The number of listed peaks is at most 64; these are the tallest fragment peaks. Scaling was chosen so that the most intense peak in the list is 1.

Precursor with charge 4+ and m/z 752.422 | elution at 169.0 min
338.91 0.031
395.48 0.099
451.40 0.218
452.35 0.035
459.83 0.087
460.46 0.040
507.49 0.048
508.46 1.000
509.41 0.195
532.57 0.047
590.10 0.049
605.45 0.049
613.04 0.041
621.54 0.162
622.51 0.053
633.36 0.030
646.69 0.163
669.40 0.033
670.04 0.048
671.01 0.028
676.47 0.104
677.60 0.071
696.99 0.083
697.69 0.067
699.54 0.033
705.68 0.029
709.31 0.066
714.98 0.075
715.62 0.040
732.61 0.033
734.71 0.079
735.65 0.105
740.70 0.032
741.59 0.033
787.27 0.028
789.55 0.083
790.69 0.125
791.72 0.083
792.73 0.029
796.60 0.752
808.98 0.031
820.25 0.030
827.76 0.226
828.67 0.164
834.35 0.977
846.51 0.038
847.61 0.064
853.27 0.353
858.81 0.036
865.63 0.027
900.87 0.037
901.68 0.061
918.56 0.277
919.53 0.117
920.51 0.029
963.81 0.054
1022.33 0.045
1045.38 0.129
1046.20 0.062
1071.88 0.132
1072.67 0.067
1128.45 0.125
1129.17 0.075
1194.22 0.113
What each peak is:
395.48: b_5++
451.40: y_1
452.35: y_1 13C
459.83: b_6++
508.46: y_2
509.41: y_2 13C
605.45: b_3
621.54: y_3
622.51: y_3 13C
676.47: b_4
696.99: b_10++
789.55: b_5
827.76: b_12++
847.61: y_5-H2O
865.63: y_5
918.56: b_6
919.53: b_6 13C
1045.38: y_15++
1071.88: b_16++
1128.45: b_17++
Best match: [TMTpro]-TAQAIEPYITNFFNQVLMLGK[TMTpro], 0.99
Chemical formula: C127[13C]14H222N28[15N]4O37S
Bonds covered: 11 of 20
Protein match: Sister chromatid cohesion protein PDS5 homolog B (PDS5B, Q9NTI5)
Protein positions: 225-245
Organism: Homo sapiens
Measured neutral mass: 3005.659 Da

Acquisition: The sample derives from Homo sapiens. HEK293T cells were subjected to Torin1 treatment or withdrawal of single amino acids, and newly synthesized proteins were labelled with azidohomoalanine, enriched on streptavidin and quantified by TMTpro 16plex. Sample details: strain: HEK293T; material: cultured cells; extract: AHA-labelled newly synthesized proteins, streptavidin enrichment. Protease: trypsin. The spectra come from Orbitrap Fusion Lumos, and fragmentation was by CID. The fragment scans are low resolution (about ±0.5 m/z).